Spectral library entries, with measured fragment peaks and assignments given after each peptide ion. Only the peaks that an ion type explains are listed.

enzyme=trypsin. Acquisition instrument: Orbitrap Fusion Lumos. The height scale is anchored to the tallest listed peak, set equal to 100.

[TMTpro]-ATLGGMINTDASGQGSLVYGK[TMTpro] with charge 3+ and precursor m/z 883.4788
671.404 = 100.0 y3+
508.341 = 66.7 y2+
835.468 = 45.9 b6+
948.550 = 41.0 b7+
770.473 = 35.1 y4+
704.425 = 31.7 b5+
451.319 = 27.6 y1+
590.384 = 15.5 b3+
1027.607 = 9.5 y7+
Estimated probability: 99%

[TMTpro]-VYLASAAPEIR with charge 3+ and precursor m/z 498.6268
567.346 = 100.0 b2+
514.298 = 59.0 y4+
404.283 = 58.2 b1+
680.430 = 50.1 b3+
743.403 = 31.2 y7+
585.334 = 27.5 y5+
814.440 = 23.9 y8+
288.203 = 23.4 y2+
656.372 = 20.7 y6+
136.076 = 19.0 immonium Y
257.652 = 18.4 y4++
820.489 = 15.8 b5-H2O+
751.466 = 14.9 b4+
376.288 = 11.5 a1+
175.119 = 10.9 y1+
159.076 = 7.9 int AS
227.103 = 7.7 int PE
652.434 = 7.3 a3+
539.352 = 6.2 a2+
417.243 = 6.2 y3+
305.215 = 4.9 whole tag
796.434 = 4.2 y8-H2O+
340.186 = 3.9 int PEI
838.500 = 3.4 b5+
271.177 = 3.0 y2-NH3+
298.140 = 2.8 int APE
230.113 = 2.3 int ASA
891.533 = 1.8 b6-H2O+
927.528 = 1.5 y9+
Estimated probability: 99%

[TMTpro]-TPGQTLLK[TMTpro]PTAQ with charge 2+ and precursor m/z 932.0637
724.460 = 100.0 b8++
406.262 = 94.2 b1+
848.516 = 29.8 y5+
1457.867 = 28.5 y11+
416.213 = 25.9 y4+
1015.609 = 21.5 b7+
902.527 = 19.8 b6+
305.215 = 17.2 whole tag
859.030 = 16.0 b11++
823.511 = 16.0 b10++
789.444 = 13.3 b5+
378.267 = 11.8 a1+
961.599 = 11.4 y6+
688.395 = 10.8 b4+
923.061 = 9.2 precursor-H2O++
1447.916 = 8.9 b8+
546.392 = 8.7 int LK[TMTpro]
1175.731 = 6.4 y8+
1074.680 = 5.8 y7+
283.140 = 5.8 int PGQ
610.355 = 5.7 int PGQTLL
760.523 = 5.7 int TLLK[TMTpro]
659.476 = 5.4 int LLK[TMTpro]
729.433 = 5.3 y11++
702.445 = 5.2 int K[TMTpro]PTA
497.272 = 4.8 int PGQTL
923.550 = 4.7 precursor-NH3++
884.512 = 4.6 b6-H2O+
660.401 = 4.3 a4+
850.021 = 4.1 b11-H2O++
270.144 = 3.8 int PTA
1439.856 = 3.7 y11-H2O+
218.113 = 3.6 y2+
560.337 = 3.4 b3+
Estimated probability: 99%

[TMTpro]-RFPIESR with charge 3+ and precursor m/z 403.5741
262.150 = 100.0 y2+
601.329 = 95.4 y5+
748.397 = 59.9 y6+
591.356 = 46.6 b2-NH3+
231.161 = 42.1 b1++
391.193 = 39.4 y3+
474.284 = 29.9 b5++
504.274 = 28.5 y4+
175.119 = 27.8 y1+
120.081 = 23.7 immonium F
301.168 = 23.2 y5++
305.214 = 15.0 whole tag
245.125 = 9.4 y2-NH3+
409.763 = 9.2 b4++
373.181 = 8.6 y3-H2O+
397.570 = 6.9 precursor-H2O+++
730.386 = 6.6 y6-H2O+
340.186 = 6.6 int PIE
Estimated probability: 99%

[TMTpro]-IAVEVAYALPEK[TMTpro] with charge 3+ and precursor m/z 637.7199
451.320 = 100.0 y1+
677.414 = 50.7 y3+
717.445 = 48.5 b4+
887.551 = 34.7 b6+
136.075 = 19.4 immonium Y
339.211 = 18.2 y3++
816.515 = 12.1 b5+
305.214 = 11.4 whole tag
580.362 = 10.2 y2+
588.403 = 9.6 b3+
489.335 = 8.8 b2+
790.497 = 5.0 y4+
660.382 = 4.7 y3-NH3+
1121.650 = 4.3 b8+
235.107 = 3.5 int AY
1050.613 = 2.9 b7+
418.299 = 2.7 b1+
227.102 = 1.4 int PE
Estimated probability: 99%